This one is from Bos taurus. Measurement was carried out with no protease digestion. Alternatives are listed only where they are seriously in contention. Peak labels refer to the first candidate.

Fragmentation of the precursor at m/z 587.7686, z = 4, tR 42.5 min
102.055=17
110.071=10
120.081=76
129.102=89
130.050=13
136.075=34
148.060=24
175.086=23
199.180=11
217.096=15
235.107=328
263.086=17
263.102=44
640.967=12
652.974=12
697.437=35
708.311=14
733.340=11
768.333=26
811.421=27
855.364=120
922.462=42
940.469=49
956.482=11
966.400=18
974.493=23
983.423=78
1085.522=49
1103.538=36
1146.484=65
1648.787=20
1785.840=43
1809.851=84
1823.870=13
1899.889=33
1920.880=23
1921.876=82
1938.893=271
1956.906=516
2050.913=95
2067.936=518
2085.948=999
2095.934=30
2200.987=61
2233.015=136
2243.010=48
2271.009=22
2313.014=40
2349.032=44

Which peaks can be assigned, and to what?
- 148.060: y1 +E
- 263.086: y2 +D
- 768.333: y6
- 855.364: y7 +S
- 983.423: y8 +Q
- 1146.484: y9 +Y
- 1648.787: y13
- 1785.840: y14 +H
- 1899.889: y15 +N
- 1956.906: y16 +G
- 652.974: y16+++
- 2233.015: y18 +FE
- 263.102: b2 +DF
- 2085.948: b17
- 2200.987: b18 +D
- 130.050: y1-H2O
- 966.400: y8-NH3
- 1938.893: y16-H2O
- 235.107: a2
- 102.055: E immonium
- 110.071: H immonium
- 120.081: F immonium
- 136.075: Y immonium

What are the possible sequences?
DFEGNHRFAKYQSFRMADE (0.99)

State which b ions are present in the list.
b2, b17 and b18.

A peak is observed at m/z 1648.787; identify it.
The peak at m/z 1648.787 comes from y13, that is, the last 13 residues (RFAKYQSFRMADE), charge 1+.